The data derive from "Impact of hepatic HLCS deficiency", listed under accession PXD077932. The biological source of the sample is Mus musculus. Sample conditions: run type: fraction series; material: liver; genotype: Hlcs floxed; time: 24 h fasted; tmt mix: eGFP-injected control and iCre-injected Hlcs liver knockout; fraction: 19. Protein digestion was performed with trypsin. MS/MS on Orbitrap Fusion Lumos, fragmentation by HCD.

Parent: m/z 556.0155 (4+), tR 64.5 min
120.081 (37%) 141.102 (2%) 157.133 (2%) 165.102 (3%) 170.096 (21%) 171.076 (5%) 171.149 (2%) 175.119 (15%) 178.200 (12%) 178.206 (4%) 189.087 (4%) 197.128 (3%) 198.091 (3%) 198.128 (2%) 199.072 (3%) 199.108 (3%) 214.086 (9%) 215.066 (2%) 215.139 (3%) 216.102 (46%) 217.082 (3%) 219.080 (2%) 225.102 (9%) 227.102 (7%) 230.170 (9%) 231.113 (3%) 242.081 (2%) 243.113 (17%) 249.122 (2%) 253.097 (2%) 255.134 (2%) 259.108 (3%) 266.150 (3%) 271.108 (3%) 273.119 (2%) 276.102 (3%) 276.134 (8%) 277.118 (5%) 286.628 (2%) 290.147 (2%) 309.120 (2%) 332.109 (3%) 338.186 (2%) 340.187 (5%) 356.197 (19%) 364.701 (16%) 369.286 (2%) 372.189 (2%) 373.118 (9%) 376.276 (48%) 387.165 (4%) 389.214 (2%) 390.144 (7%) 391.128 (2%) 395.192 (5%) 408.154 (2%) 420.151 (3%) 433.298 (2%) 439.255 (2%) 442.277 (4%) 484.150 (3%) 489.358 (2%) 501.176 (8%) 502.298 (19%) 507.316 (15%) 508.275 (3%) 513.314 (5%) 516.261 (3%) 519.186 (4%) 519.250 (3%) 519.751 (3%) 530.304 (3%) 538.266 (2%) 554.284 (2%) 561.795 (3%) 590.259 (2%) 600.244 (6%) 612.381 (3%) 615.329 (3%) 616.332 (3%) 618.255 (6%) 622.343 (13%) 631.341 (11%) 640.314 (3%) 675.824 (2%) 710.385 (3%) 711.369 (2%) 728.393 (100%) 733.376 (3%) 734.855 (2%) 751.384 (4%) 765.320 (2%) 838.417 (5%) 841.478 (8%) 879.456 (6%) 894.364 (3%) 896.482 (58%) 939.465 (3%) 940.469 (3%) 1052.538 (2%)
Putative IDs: {"ENM(+15.99)QVFEFQLTSEDMK(+229.16)": "high"}
Elemental formula: C93[13C]4H150N21[15N]O33S2
Mass error: +2.1 ppm
Matched intensity: 26%
Bond coverage: 11 of 15
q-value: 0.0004
Observed mass: 2220.033 Da
Residues whose order the peaks leave open: E1-M3, F8-L10
Ion assignments: imm. F (120.081), cleaved tag (230.170), int SED (332.109), b3-H2O (373.118), y1 (376.276), int NM(+15.99)Q (390.144), b3 (391.128), b4-H2O (501.176), y2 (507.316), b4 (519.186), a5 (590.259), b5-H2O (600.244), b5 (618.255), y3 (622.343), y4-H2O (733.376), y4 (751.384), b6 (765.320), y5 (838.417), b7 (894.364), y6 (939.465), y6 isotope (940.469)